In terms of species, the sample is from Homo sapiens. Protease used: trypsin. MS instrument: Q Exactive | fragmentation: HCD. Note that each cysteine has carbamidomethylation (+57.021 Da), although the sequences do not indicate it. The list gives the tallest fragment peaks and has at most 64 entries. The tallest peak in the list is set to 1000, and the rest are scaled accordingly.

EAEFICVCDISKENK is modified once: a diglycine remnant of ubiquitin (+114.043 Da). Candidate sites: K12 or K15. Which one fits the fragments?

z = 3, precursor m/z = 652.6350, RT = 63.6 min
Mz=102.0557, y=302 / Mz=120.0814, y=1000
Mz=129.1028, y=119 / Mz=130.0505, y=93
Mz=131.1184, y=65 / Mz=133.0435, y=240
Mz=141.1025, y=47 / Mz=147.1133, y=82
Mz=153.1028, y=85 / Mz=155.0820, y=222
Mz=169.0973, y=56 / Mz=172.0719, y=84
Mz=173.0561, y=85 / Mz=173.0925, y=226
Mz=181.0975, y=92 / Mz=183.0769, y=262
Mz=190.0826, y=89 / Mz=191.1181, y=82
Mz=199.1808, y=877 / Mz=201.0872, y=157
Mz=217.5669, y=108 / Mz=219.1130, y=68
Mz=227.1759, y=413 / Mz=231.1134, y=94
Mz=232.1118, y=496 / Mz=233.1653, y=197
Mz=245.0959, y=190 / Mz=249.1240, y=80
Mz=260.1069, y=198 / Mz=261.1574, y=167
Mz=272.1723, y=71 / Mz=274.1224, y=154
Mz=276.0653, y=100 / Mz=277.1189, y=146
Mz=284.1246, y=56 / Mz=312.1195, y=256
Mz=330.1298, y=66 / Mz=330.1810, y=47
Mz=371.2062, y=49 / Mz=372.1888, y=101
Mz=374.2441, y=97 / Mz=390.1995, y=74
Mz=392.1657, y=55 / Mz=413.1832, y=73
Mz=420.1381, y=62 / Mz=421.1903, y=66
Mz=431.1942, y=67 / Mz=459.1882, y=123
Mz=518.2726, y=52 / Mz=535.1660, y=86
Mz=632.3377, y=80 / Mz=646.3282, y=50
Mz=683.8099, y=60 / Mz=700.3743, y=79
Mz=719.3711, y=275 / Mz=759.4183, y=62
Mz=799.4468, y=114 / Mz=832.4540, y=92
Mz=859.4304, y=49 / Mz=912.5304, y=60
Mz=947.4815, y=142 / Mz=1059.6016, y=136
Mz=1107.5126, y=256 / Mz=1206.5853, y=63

Site = K12; peptide = EAEFICVCDISK[+114.0429]ENK. A fit to y(1) at 147.1133 and y(3) at 390.1995 is obtained with K12 and not with K15.

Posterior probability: 0.99
Peak identities:
120.0814  imm. F
102.0557  a(1)
719.3711  y(5)
183.0769  b(2)-H2O
312.1195  b(3)-H2O
1107.5126  y(8)
133.0435  imm. C(cam)
173.0925  a(2)
261.1574  y(2)
201.0872  b(2)
947.4815  y(7)
459.1882  b(4)-H2O
129.1028  y(1)-H2O
372.1888  y(3)-H2O
832.4540  y(6)
535.1660  internal CVCD
147.1133  y(1)
632.3377  y(4)
390.1995  y(3)
330.1298  b(3)
421.1903  internal FIC
1206.5853  y(9)
420.1381  internal CVC
683.8099  y(10)++